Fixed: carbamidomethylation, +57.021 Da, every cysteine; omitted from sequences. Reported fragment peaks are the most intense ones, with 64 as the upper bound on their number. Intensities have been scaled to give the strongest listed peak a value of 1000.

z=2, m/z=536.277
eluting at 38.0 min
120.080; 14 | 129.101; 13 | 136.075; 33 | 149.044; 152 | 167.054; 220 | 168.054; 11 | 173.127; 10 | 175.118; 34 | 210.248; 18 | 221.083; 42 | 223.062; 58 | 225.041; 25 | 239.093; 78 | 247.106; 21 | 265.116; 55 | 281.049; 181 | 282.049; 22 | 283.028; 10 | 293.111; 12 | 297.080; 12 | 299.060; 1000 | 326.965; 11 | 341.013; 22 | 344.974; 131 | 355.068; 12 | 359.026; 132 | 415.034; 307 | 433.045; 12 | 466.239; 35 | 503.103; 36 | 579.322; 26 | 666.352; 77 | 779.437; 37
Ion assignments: 175.12 y1 +R, 466.24 y3 +YQ, 579.32 y4 +L, 666.35 y5 +S, 779.44 y6 +L, 293.11 b2 +EY, 265.12 a2, 136.08 imm. Y
Match: EYLSLYQR, fairly high, 90%
Chemical formula: C49H74N12O15 | Calculated monoisotopic mass: 1070.5397 Da | Share of listed intensity explained: 11% | Backbone bonds with an ion: 5 of 7 | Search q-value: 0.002 | Measured neutral mass: 1070.539 Da | Order not fixed by the main ion series: E1-Y2, Y6-Q7

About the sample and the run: Enzymatic digestion was performed using trypsin. Acquisition was done on Q Exactive HF-X.